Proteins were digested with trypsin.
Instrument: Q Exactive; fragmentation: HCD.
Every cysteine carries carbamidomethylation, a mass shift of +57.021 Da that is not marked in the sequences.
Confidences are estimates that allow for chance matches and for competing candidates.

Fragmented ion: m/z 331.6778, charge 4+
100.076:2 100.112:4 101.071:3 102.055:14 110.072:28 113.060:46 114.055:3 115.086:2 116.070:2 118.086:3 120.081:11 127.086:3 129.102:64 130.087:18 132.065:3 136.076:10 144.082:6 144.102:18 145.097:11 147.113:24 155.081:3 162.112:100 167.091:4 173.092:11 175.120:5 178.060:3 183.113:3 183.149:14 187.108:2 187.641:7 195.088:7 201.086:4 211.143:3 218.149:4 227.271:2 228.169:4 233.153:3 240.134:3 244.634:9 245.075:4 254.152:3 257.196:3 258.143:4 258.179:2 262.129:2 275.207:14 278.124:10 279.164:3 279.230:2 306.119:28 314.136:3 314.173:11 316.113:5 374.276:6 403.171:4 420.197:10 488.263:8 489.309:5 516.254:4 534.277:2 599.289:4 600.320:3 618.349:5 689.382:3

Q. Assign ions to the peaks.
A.
147.113: y1 +K
275.207: y2 +K
374.276: y3 +V
187.641: y3^2
489.309: y4 +D
618.349: y5 +E
689.382: y6 +A
129.102: y1-H2O
130.087: y1-NH3
257.196: y2-H2O
258.179: y2-NH3
306.119: b3-H2O
403.171: b4-H2O
516.254: b5-H2O
102.055: a1
316.113: int. AED
110.072: imm(H)

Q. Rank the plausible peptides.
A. {"EGHPITAEDVKK": 0.99}

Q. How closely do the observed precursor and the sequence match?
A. With a calculated m/z of 331.6780, the error comes to -0.7 ppm.